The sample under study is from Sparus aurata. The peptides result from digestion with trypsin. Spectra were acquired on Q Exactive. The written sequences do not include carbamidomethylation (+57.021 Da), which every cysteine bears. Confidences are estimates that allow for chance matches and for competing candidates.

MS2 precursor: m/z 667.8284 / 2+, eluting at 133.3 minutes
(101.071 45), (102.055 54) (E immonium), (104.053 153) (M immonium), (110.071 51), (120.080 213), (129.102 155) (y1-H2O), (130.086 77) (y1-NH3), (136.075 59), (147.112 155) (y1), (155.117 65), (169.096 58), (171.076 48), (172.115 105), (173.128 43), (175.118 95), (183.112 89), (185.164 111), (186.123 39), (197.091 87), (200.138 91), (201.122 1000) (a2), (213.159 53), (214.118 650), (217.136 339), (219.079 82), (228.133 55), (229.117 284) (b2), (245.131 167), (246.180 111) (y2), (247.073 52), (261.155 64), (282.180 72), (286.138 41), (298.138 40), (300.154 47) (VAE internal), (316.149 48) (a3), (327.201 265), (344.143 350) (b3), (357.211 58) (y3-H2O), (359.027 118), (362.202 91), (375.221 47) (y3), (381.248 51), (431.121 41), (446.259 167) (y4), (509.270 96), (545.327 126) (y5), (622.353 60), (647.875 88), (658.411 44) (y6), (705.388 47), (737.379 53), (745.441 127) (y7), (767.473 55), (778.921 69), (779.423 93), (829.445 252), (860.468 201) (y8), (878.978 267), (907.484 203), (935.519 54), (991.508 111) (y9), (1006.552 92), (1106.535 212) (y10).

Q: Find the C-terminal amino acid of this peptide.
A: That is lysine (K).

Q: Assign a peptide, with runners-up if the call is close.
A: N[Deamidated]LDMDSIVAEVK, 98%

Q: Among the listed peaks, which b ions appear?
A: b2 and b3.

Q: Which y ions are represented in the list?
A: y1, y2, y3, y4, y5, y6, y7, y8, y9 and y10.

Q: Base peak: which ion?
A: The peak at m/z 201.122 comes from a2, that is, the first 2 residues (NL), charge 1+, minus CO.